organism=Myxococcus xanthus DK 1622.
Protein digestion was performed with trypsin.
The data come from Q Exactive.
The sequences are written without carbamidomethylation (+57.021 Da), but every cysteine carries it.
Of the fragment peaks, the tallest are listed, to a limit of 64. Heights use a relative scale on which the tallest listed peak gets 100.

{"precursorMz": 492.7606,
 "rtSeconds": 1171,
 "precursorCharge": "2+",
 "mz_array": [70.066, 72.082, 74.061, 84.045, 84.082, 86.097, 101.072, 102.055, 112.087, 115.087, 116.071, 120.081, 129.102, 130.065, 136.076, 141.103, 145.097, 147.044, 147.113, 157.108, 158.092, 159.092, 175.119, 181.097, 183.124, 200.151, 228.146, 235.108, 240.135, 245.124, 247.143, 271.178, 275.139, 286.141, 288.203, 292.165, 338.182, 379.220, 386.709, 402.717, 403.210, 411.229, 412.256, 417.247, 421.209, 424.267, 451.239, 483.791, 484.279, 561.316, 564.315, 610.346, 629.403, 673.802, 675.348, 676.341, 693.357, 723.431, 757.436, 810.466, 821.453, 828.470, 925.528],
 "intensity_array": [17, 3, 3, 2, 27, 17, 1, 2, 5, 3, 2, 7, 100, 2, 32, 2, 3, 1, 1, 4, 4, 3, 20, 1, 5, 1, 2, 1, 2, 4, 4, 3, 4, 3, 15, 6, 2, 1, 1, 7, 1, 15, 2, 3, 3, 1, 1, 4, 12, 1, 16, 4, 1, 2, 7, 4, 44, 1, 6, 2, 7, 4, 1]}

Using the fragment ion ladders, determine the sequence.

The precursor appears at m/z 492.7606 with charge 2+; its neutral mass is 983.507 Da.

We read the y series from the C-terminus, starting from water plus a proton (19.018):
y1 175.119: +156.101 = R
y2 288.203: +113.084 = L/I
y3 417.247: +129.044 = E
y4 564.315: +147.068 = F
y5 693.357: +129.042 = E
y6 821.453: +128.096 = K
Delta (MH+ - last y): 163.06 = Y

b ions: N-terminus first, starting mass one proton (1.007):
b2 292.165: +291.158 = possibly K + Y (order not shown)
b3 421.209: +129.044 = E

Matched peptide: YKEFELR. Calculated mass: 983.508 Da. Telling L from I takes more than these masses.

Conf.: confident
Fragment matches: E-H2O immonium (84.05); K-NH3 immonium (84.08); L/I immonium (86.10); E immonium (102.06); R-NH3 immonium (112.09); F immonium (120.08); Y immonium (136.08); y1-H2O (157.11); y1-NH3 (158.09); y1 (175.12); y2-NH3 (271.18); b2-NH3 (275.14); y2 (288.20); b2 (292.17); y6-NH3 2+ (402.72); y6 2+ (411.23); y3 (417.25); b3 (421.21); y4 (564.32); y5-H2O (675.35); y5 (693.36); y6 (821.45)